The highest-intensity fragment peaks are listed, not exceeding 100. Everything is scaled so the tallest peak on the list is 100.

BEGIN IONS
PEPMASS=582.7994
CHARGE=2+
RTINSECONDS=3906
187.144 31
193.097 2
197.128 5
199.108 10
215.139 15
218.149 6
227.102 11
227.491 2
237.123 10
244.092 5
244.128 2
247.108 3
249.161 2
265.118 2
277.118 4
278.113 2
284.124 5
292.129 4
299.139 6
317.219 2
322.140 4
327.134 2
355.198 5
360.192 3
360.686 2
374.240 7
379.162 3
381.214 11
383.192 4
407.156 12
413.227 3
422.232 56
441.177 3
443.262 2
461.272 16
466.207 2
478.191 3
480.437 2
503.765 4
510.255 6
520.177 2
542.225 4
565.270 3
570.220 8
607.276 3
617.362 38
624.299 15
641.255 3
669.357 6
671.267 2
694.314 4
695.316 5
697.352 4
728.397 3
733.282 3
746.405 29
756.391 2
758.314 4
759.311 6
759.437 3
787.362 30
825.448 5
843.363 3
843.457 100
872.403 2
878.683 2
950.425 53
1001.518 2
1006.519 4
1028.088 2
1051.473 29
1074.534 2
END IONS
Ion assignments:
| m/z | ion |
|---|---|
| 199.108 | int. PE-CO |
| 227.102 | int. PE |
| 244.128 | int. GVS |
| 284.124 | int. PEG |
| 317.219 | y(3) |
| 322.140 | b(3) |
| 374.240 | y(4) |
| 383.192 | int. PEGV |
| 413.227 | y(9)-H2O^2 |
| 422.232 | y(9)^2 |
| 443.262 | y(5)-H2O |
| 461.272 | y(5) |
| 503.765 | y(10)^2 |
| 617.362 | y(7) |
| 728.397 | y(8)-H2O |
| 746.405 | y(8) |
| 825.448 | y(9)-H2O |
| 843.457 | y(9) |
| 1006.519 | y(10) |
Top candidate: TGYPEGVSGGIK (prob. 99%)
Modified residues: none
Calculated mass: 1163.5823 Da
Precursor error: +1.7 ppm
Intensity explained: 46%
Cleavages seen: 7 of 11
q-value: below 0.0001
Organism: Chlorobaculum tepidum
Precursor neutral mass: 1163.584 Da
Order not fixed by the main ion series: T1-G2, G6-V7, G10-K12
Another precursor seems to contribute: ITYYNEYAK, charge 2, m/z 582.78; its peaks: b(2) 215.139, y(2) 218.149, y(3) 381.214, y(4) 510.255, y(5) 624.299, y(6) 787.362, y(7) 950.425, y(8) 1051.473

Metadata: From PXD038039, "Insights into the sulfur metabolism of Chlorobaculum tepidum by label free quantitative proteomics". The biological source of the sample is Chlorobaculum tepidum TLS. Sample conditions: material: whole cell lysate; time: 40 hours post incubation. Enzyme: trypsin. Tandem mass spectra were obtained by HCD.